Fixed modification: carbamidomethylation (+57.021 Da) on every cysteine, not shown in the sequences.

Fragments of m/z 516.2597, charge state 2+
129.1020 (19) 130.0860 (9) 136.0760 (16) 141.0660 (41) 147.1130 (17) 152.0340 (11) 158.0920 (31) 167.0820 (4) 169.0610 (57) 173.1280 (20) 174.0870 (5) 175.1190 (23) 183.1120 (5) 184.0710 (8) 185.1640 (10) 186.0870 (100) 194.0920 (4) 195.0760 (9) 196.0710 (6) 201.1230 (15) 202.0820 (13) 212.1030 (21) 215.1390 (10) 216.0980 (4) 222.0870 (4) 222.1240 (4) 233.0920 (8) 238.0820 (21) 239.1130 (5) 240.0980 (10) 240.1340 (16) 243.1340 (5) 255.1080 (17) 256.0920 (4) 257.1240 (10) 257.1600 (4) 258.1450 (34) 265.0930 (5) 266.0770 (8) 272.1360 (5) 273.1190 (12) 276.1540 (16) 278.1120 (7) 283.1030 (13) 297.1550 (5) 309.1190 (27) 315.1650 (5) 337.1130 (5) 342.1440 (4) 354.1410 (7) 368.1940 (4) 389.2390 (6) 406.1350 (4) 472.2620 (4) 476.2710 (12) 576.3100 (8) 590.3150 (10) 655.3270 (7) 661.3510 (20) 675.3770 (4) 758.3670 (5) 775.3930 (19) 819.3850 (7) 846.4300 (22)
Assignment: ANANANSLEK, probability 0.99
Mods: none; Molecular formula: C41H70N14O17; Calculated monoisotopic mass: 1030.5043 Da; Error: +0.5 ppm; Backbone bonds with an ion: 8 of 9; Observed mass: 1030.505 Da; Residues whose order the peaks leave open: A1-N2
Assignments:
147.1130	y1 +K
276.1540	y2 +E
389.2390	y3 +L
476.2710	y4 +S
590.3150	y5 +N
661.3510	y6 +A
775.3930	y7 +N
846.4300	y8 +A
186.0870	b2 +AN
257.1240	b3 +A
129.1020	y1-H2O
130.0860	y1-NH3
258.1450	y2-H2O
758.3670	y7-NH3
169.0610	b2-NH3
239.1130	b3-H2O
240.0980	b3-NH3
354.1410	b4-NH3
158.0920	a2
173.1280	SL-CO internal
174.0870	NS-CO internal
183.1120	SL-H2O internal
184.0710	NS-H2O internal
201.1230	SL internal
202.0820	NS internal
215.1390	LE-CO internal
243.1340	LE internal
255.1080	ANS-H2O internal
273.1190	ANS internal
297.1550	NSL-H2O internal
315.1650	NSL internal

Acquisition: Material from Mytilus galloprovincialis was analysed. Marine mussels were exposed for 3 days to benzo[a]pyrene, fullerene (nC60) or mixtures of benzo[a]pyrene with 1 mg/L nC60, against a DMSO vehicle control, to study the interaction of the two contaminants. Label-free shotgun proteomics of digestive gland tissue (3 pooled mussels per replicate) was used alongside DNA damage biomarkers and chemical uptake measurements. Recorded for this sample: material: digestive gland. The digesting enzyme was trypsin. Measured on LTQ Orbitrap Velos.